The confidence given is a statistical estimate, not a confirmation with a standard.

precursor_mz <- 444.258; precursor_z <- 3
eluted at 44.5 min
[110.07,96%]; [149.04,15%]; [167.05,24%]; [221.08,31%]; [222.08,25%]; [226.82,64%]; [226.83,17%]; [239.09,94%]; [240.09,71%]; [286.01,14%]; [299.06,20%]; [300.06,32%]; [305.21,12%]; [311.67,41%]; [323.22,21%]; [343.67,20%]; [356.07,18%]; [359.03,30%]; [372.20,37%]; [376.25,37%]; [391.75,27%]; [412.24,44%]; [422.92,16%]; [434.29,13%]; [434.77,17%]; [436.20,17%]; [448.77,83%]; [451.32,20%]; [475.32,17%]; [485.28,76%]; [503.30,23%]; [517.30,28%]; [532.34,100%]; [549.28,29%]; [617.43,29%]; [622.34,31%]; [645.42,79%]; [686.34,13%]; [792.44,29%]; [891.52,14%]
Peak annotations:
436.20  y3+ +M(+15.99)NR
549.28  y4+ +I
686.34  y5+ +H
343.67  y5++
376.25  b1+ +(+304.21)-A
475.32  b2+ +V
532.34  b3+ +G
645.42  b4+ +L
391.75  b5++ +H
372.20  y3-CH4SO+
485.28  y4-CH4SO+
622.34  y5-CH4SO+
311.67  y5-CH4SO++
792.44  y7-CH4SO+
891.52  y8-CH4SO+
617.43  a4+
422.92  precursor-CH4SO+++
110.07  imm. H
305.21  whole tag
Rank 1: (+304.21)-AVGLHIM(+15.99)NR, confident
Modifications: a TMTpro tag on the N-terminus and oxidation on M7 | Elemental formula: C51[13C]7H100N16[15N]2O15S | Calculated monoisotopic mass: 1329.7512 Da | Bonds covered: 6 of 8 | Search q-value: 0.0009 | Order not shown by the fragments: M7-R9

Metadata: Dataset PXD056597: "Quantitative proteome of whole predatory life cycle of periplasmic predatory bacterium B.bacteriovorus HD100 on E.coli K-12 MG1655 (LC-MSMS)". The sample analysed here came from Bdellovibrio bacteriovorus HD100. The protease here was trypsin. The instrument was Orbitrap Fusion Lumos.